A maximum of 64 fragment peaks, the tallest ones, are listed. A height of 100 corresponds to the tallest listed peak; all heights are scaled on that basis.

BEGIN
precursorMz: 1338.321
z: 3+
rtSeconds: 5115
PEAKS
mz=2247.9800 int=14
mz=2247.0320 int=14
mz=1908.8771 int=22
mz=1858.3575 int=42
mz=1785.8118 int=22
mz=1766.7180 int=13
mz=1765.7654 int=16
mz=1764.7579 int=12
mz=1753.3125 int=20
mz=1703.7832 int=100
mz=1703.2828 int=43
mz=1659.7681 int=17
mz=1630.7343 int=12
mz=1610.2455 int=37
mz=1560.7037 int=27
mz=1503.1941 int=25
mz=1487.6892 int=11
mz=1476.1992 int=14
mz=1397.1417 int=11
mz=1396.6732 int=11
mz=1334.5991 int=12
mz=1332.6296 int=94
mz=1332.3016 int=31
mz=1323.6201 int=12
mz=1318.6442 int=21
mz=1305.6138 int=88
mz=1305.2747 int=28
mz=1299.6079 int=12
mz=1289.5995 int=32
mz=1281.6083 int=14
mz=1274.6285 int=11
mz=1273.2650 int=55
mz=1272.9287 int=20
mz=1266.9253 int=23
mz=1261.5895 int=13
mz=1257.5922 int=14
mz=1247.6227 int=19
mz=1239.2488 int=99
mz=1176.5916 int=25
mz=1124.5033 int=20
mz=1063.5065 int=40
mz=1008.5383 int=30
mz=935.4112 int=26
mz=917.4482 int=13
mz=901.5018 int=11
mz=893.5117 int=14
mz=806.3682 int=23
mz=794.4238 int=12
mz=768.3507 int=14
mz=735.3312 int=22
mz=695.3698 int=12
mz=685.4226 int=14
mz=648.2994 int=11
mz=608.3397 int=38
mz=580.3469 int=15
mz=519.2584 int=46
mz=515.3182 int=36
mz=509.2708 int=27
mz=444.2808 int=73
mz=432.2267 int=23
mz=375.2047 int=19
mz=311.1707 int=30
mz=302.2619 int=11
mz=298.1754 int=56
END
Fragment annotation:
y28++	1503.1941
y29++	1560.7037
y30++	1610.2455
y31++	1659.7681
y32++	1703.2828
y35++	1858.3575
y35+++	1239.2488
y36++	1908.8771
y36+++	1272.9287
b3	298.1754
b5	509.2708
b6	608.3397
b7	695.3698
b8	794.4238
b9	893.5117
b10	1008.5383
parent-H2O+++	1332.3016
parent-NH3+++	1332.6296
internal PNV	311.1707
y36+++ isotope	1273.2650
y32++ isotope	1703.7832
Candidate: VPTPNVSVVDLTCTLDKATSYEEICAAIKEASESGPM(+15.99)K
Conf.: very low
Alternatives: VPTP(+15.99)NVSVVDLTCTLDKATSYEEICAAIKEASESGPMK (very low)
The peaks do not settle the modification site.
Observed mass: 4011.941 Da

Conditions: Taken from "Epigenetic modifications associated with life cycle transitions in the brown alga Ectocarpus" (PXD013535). Sample origin: Ectocarpus siliculosus. Sample details: strain: Ec32; material: histones from isolated nuclei; extract: acid-extracted histones, SDS-PAGE gel band, protease digest. Digested with trypsin. MS2 spectra: HCD, acquired on Q Exactive HF-X.